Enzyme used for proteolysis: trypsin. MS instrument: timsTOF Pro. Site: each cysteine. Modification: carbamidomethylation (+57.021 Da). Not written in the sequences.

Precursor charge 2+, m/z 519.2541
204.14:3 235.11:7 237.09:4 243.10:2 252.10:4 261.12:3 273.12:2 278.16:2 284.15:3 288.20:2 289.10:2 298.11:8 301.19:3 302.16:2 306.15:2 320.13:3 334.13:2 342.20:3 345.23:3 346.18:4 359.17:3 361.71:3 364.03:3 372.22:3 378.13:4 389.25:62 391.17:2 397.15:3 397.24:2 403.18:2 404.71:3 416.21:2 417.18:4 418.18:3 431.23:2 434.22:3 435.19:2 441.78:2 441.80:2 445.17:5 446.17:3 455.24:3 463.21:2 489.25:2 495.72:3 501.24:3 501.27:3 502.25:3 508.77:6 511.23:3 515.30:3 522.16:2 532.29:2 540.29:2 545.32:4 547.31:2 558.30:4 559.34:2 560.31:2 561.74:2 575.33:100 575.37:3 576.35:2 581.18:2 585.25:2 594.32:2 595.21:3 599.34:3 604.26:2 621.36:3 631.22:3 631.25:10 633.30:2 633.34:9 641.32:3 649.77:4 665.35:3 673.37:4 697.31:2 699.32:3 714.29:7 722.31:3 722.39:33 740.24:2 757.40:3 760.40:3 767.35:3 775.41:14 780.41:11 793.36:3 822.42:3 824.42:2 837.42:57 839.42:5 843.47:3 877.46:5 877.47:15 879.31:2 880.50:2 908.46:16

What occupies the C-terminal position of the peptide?
The residue is arginine (R).

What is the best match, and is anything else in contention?
* EADFWTLR 0.99

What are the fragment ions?
288.20 is y2 | 298.11 is b3-H2O | 372.22 is y3-NH3 | 389.25 is y3 | 445.17 is b4-H2O | 558.30 is y4-NH3 | 575.33 is y4 | 631.25 is b5-H2O | 722.39 is y5 | 837.42 is y6 | 908.46 is y7